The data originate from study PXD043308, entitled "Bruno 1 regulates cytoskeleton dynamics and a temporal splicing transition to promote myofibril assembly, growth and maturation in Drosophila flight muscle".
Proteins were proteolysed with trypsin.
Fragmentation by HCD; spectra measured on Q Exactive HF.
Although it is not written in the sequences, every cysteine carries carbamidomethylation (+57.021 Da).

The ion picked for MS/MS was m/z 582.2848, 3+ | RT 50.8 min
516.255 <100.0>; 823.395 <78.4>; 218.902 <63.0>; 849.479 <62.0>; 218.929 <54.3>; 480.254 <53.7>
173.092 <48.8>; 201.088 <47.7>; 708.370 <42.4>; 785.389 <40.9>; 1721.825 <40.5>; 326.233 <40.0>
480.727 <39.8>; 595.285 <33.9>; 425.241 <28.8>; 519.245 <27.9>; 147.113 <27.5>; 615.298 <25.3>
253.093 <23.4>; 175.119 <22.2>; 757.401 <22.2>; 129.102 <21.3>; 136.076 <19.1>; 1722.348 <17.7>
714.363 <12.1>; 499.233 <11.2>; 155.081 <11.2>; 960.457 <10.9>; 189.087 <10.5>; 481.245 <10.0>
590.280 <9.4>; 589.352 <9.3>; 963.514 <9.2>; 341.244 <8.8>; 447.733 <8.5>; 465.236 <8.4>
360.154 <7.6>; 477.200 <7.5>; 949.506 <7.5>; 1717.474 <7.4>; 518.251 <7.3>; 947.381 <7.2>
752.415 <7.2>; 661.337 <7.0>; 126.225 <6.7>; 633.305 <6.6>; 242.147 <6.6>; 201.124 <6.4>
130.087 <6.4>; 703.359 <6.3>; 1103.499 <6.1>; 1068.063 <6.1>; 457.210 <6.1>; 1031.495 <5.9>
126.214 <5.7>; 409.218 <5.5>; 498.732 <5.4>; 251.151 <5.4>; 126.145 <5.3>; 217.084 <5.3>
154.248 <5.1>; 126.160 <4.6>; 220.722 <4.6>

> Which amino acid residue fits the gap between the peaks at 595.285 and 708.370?
Taking the difference yields 113.085, in agreement with leucine or isoleucine (L/I), residue mass 113.084.

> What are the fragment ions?
175.12 is y1, 409.22 is y3, 480.25 is y4, 595.29 is y5, 708.37 is y6, 823.40 is y7, 960.46 is y8, 480.73 is y8^2, 1031.50 is y9, 615.30 is y11^2, 516.26 is b4, 714.36 is b6, 785.39 is b7, 519.25 is b9^2, 633.31 is b11^2, 499.23 is b4-17, 757.40 is a7, 155.08 is int(TA-18), 173.09 is int(TA), 253.09 is int(HD), 360.15 is int(PFD), 457.21 is int(PFDP)

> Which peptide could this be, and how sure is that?
RPFDPTAHDLDASFR (almost certain)